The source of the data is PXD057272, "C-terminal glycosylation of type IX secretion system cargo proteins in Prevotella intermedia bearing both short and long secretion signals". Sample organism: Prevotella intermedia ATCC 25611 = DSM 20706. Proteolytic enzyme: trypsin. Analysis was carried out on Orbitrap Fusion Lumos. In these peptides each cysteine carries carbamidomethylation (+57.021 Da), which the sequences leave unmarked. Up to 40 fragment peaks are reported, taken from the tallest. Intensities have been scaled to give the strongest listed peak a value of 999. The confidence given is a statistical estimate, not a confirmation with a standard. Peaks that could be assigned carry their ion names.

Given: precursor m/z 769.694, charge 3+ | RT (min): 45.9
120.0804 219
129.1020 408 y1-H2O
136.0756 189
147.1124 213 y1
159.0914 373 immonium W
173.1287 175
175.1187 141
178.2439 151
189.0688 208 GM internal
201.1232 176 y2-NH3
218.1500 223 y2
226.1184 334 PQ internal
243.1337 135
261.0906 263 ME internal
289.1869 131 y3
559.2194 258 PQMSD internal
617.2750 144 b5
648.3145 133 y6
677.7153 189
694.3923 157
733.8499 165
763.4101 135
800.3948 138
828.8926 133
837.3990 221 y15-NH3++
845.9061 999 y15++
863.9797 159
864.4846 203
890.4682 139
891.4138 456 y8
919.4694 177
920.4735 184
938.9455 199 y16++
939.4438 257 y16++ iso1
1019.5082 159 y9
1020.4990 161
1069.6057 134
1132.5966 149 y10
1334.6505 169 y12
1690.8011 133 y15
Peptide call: LGMEWPQMSDLKGWQCAAAK
ID confidence: high
PTMs: only the fixed ones; Theoretical neutral mass: 2306.0646 Da; Cleavages seen: 10 of 19; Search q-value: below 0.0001